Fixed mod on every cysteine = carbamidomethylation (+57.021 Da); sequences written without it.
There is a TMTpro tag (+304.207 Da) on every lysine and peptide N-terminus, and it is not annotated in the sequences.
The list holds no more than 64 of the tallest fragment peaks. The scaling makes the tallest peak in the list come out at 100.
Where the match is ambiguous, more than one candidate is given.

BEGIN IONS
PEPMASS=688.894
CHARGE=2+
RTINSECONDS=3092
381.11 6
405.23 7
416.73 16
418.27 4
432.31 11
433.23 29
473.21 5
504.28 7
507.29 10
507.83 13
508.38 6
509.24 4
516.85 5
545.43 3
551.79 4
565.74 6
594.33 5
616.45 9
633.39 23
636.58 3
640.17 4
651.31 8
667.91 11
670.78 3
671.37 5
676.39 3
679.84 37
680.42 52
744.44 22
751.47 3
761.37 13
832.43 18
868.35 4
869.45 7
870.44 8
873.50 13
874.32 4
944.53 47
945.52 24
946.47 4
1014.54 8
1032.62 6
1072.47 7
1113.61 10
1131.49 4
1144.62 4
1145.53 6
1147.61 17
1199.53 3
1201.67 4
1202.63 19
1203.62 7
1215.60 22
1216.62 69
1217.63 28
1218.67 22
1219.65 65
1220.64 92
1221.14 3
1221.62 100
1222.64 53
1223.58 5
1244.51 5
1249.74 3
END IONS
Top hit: QAEQALSVAR, 99%
Explained intensity: 29%; Bond coverage: 9 of 9; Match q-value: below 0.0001; Protein: Regulatory protein (KY5_5833, A0A291QGL9); Position in protein: 452-461; Neutral mass: 1375.773 Da; Residues the ladder does not order: none
Fragment assignments: y9 at 944.53, p-H2O 2+ at 679.84, b1 at 433.23, b3 at 633.39, y7 at 744.44, b9 at 1202.63, b5 at 832.43, b4 at 761.37, y8 at 873.50, y4 at 432.31, b8-H2O at 1113.61, y6 at 616.45, b7-H2O at 1014.54, a1 at 405.23, b2 at 504.28, b9 isotope at 1203.62, b7 at 1032.62, y8 isotope at 874.32, b8 at 1131.49, y5 at 545.43

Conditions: The material is from Streptomyces formicae. Recorded for this sample: material: whole-cell biomass; medium: SFM agar; time: 5 days growth. Proteins were cut into peptides with trypsin. The peptide ions were fragmented by CID; the mass spectrometer was Orbitrap Eclipse. Low-resolution MS/MS; allow 0.5 m/z on fragment masses.